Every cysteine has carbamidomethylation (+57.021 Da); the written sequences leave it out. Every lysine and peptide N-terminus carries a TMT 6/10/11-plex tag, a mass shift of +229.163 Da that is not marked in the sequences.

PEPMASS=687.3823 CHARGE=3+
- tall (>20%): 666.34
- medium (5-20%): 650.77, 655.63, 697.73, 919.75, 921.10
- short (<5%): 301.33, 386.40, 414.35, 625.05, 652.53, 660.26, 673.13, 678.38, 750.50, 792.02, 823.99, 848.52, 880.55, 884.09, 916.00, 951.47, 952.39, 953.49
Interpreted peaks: 697.73 -> y4+
Leading candidate: AIM[Oxidation]GSGKEDYTGK [0.90]
Elemental formula: C81[13C]12H153N18[15N]3O28S
Calculated mass: 2059.1228 Da
Precursor error: +1.1 ppm
Intensity explained: 4%
Backbone bonds with an ion: 1 of 12
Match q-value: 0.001
Source protein: Spermine synthase (SMS, P52788)
Position in protein: 180-192
Taxon: Homo sapiens

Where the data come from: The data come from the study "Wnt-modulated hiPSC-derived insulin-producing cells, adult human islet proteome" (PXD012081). Sample source (organism): Homo sapiens. The sample: run type: fraction series; material: hiPSC-derived pancreatic endocrine cells and adult pancreatic islets (mixed in TMT pool); extract: basic pH reversed-phase peptide fraction. enzyme=trypsin. Data were collected with CID fragmentation on Orbitrap Fusion. Fragment masses are of low resolution, good to about 0.5 m/z.